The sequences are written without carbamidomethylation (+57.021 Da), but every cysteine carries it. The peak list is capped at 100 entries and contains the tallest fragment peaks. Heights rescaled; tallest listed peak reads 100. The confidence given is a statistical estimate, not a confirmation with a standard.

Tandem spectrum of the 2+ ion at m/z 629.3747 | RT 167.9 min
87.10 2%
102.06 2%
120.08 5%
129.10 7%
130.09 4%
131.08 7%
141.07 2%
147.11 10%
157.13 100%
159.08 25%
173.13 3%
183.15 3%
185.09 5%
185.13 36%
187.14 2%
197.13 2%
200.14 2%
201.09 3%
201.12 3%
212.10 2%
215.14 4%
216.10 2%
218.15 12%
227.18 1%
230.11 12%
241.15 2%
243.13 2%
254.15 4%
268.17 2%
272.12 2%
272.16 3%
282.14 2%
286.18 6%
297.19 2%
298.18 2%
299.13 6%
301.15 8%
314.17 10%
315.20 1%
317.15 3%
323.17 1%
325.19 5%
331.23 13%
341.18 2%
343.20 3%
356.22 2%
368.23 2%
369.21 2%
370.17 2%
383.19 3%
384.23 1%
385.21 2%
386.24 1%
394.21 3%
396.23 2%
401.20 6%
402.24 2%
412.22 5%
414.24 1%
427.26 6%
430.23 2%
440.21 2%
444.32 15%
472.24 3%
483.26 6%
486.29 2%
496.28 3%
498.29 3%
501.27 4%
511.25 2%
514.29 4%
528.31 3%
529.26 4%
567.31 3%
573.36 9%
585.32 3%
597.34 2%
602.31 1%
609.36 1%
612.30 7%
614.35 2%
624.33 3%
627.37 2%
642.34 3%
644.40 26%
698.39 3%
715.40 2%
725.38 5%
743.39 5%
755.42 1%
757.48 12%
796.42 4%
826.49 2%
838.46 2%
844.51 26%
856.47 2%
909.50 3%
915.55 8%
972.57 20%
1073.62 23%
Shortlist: {"AITGASLAEILAK": "almost certain, 99%"}
PTMs: none
Explained intensity: 78%
Neutral mass: 1256.735 Da
Order taken from the database: A1-I2
Marked peaks: y(1) (147.11) | y(2) (218.15) | y(3) (331.23) | y(4) (444.32) | y(5) (573.36) | y(6) (644.40) | y(7) (757.48) | y(8) (844.51) | y(9) (915.55) | y(10) (972.57) | y(11) (1073.62) | b(2) (185.13) | b(3) (286.18) | b(4) (343.20) | b(5) (414.24) | b(6) (501.27) | b(7) (614.35) | y(1)-18 (129.10) | y(1)-17 (130.09) | y(2)-18 (200.14) | y(2)-17 (201.12) | y(6)-17 (627.37) | y(11)-18(2+) (528.31) | b(3)-18 (268.17) | b(4)-18 (325.19) | b(5)-18 (396.23) | b(6)-18 (483.26) | b(9)-18 (796.42) | b(10)-18 (909.50) | a(2) (157.13) | a(4) (315.20) | a(5) (386.24) | int TG-28 (131.08) | int TG-18 (141.07) | int TG (159.08) | int IT-28 (187.14) | int IT-18 (197.13) | int AE (201.09) | int TGA-18 (212.10) | int IT (215.14) | int GAS (216.10) | int IL (227.18) | int TGA (230.11) | int EI (243.13) | int ITG-18 (254.15) | int ITG (272.16) | int LAE (314.17) | int TGAS (317.15) | int EIL (356.22) | int SLAE (401.20) | int LAEI (427.26) | imm. E (102.06)

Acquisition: The origin of the sample is Danio rerio. Proteomics of whole brain homogenates from zebrafish larvae carrying the gabra1 sa43718 nonsense allele compared with wildtype siblings. Pools of nine brains per genotype with two biological replicates were analysed to find proteins with abnormal expression after loss of gabra1 function. The protease here was trypsin. MS instrument: Q Exactive.